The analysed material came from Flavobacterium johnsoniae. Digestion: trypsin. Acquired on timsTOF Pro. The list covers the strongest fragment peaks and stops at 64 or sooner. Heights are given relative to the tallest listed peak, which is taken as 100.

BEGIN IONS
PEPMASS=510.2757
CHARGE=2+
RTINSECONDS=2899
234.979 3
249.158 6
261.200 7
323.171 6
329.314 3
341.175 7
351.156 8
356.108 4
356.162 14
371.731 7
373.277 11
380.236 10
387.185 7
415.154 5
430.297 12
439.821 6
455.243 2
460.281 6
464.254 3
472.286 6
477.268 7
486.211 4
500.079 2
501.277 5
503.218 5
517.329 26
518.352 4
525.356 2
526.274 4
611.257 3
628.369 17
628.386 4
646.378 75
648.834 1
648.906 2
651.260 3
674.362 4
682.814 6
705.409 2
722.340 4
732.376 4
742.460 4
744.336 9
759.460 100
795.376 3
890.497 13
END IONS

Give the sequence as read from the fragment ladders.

Converting the precursor at m/z 510.2757 (2+) to neutral mass gives 1018.537 Da.

y ladder, starting at 19.018 for water plus a proton, read from the C-terminus:
y? 373.277: +354.259 = a gap of unknown composition
y? 430.297: +57.020 = G
y? 517.329: +87.032 = S
y? 646.378: +129.049 = E
y? 759.460: +113.082 = L/I
y? 890.497: +131.037 = M
From the final y ion to the whole peptide (MH+): 129.05 = E

What the steps support is EMLESG(354.259 Da); they leave the rest open. L is written for L/I.

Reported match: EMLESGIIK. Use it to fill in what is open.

The gap of 354.259 is IIK, calculated 354.263.
Calculated mass 1018.537 Da; observed 1018.537 Da.

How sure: 99%
Assignments:
356.162: b3-H2O
373.277: y3
380.236: y7^2
387.185: int. LESG
430.297: y4
501.277: precursor-H2O^2
503.218: b4
517.329: y5
628.369: y6-H2O
646.378: y6
759.460: y7
890.497: y8